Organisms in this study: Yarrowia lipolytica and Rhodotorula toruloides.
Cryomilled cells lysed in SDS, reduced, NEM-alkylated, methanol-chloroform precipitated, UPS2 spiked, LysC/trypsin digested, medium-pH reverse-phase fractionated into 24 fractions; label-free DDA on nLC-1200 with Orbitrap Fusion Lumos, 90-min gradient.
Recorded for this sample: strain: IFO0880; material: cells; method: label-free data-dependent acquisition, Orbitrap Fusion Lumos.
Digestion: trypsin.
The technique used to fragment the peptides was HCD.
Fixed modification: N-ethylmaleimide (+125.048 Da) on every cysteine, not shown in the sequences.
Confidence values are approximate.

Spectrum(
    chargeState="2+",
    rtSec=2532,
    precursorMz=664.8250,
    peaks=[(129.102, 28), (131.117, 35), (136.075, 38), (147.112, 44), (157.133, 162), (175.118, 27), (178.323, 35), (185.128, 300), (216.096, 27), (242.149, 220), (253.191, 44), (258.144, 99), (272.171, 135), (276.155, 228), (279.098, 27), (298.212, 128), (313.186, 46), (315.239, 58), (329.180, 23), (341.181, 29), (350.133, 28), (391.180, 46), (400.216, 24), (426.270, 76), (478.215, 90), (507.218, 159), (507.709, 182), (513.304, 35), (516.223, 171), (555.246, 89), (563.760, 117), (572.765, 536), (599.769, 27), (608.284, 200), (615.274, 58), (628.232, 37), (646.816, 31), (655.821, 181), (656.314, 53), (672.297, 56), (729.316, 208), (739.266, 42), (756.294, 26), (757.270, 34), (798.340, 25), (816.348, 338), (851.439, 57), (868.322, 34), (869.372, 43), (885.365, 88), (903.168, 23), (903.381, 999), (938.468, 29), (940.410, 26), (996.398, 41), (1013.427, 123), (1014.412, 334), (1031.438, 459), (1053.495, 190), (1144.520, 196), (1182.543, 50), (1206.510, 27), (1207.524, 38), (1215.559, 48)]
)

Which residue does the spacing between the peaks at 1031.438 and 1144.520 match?
gap=113.082; residue=leucine or isoleucine (L/I); residue mass=113.084

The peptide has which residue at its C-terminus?
That is lysine (K).

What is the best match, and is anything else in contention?
LAIQSSGGHSDEK, probability 0.99

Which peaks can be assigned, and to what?
147.112	y1
276.155	y2
391.180	y3
478.215	y4
615.274	y5
672.297	y6
729.316	y7
816.348	y8
903.381	y9
1031.438	y10
516.223	y10++
1144.520	y11
572.765	y11++
1215.559	y12
608.284	y12++
185.128	b2
298.212	b3
426.270	b4
513.304	b5
851.439	b9
938.468	b10
1053.495	b11
1182.543	b12
129.102	y1-H2O
258.144	y2-H2O
798.340	y8-H2O
885.365	y9-H2O
1013.427	y10-H2O
1014.412	y10-NH3
507.218	y10-H2O++
507.709	y10-NH3++
563.760	y11-H2O++
599.769	y12-NH3++
157.133	a2
655.821	parent-H2O++
656.314	parent-NH3++
216.096	int(QS)
242.149	int(IQ)
313.186	int(AIQ)
329.180	int(IQS)
400.216	int(AIQS)

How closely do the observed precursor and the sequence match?
Referenced to the computed m/z of 664.8257, the error is -1.0 ppm.

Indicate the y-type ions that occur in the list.
y1, y2, y3, y4, y5, y6, y7, y8, y9, y10, y11 and y12.